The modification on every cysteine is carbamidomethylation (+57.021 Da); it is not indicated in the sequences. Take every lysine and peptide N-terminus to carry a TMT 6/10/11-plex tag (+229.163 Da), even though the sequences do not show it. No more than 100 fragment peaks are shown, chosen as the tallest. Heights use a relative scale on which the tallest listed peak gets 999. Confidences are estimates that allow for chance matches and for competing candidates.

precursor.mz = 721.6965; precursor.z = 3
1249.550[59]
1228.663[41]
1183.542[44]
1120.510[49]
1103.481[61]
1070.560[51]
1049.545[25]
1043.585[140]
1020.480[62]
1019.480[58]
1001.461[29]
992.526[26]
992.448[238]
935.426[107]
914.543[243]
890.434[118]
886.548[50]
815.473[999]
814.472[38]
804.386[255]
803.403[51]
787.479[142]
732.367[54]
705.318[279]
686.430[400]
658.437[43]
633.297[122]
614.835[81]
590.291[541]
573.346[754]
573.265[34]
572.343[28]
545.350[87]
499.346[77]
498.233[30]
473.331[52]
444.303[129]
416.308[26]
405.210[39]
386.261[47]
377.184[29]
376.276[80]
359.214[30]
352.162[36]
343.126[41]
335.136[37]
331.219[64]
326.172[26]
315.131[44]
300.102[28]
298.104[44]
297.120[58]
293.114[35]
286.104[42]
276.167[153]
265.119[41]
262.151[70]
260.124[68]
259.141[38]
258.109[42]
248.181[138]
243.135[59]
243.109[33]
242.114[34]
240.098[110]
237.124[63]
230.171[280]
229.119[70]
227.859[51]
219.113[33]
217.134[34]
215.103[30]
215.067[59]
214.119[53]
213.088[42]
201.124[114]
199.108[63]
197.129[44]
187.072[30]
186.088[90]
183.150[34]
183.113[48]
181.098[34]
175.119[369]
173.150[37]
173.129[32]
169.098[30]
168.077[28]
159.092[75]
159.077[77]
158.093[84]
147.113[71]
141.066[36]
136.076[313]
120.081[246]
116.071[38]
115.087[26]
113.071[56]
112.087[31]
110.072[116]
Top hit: TLEIEVEQGMVDGQETR, confident
Mods: only the fixed ones | Formula: C87[13C]4H152N23[15N]O34S | Theoretical neutral mass: 2162.0728 Da | Precursor error: -2.4 ppm | Matched intensity: 64% | Protein match: DnaJ homolog shv (shv, Q9VPQ2) | Taxon: Drosophila melanogaster | Neutral mass: 2162.068 Da
Identified fragments: 112.087 imm R-17, 158.093 y1-17, 175.119 y1, 186.088 internal QG, 201.124 internal EV-28, 215.103 internal VD, 229.119 internal EV, 230.171 whole tag, 240.098 internal EQ-18, 243.135 internal LE, 258.109 internal EQ, 259.141 y2-17, 276.167 y2, 297.120 internal EQG-18, 315.131 internal EQG, 331.219 b1, 405.210 y3, 416.308 a2, 444.303 b2, 545.350 a3, 573.265 y5-17, 573.346 b3, 590.291 y5, 658.437 a4, 686.430 b4, 705.318 y6, 787.479 a5, 804.386 y7, 815.473 b5, 886.548 a6, 914.543 b6, 935.426 y8, 992.448 y9, 1043.585 b7, 1103.481 y10-17, 1120.510 y10, 1228.663 b9, 1249.550 y11

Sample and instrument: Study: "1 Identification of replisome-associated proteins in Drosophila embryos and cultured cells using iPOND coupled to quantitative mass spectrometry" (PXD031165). The specimen is from Drosophila melanogaster. Conditions of this sample: extract: iPOND streptavidin pull-down of EdU-labelled nascent chromatin; multiplexed conditions: EdU pulse and thymidine chase replicates. Digestion of the proteins employed trypsin. Fragmentation was done with HCD.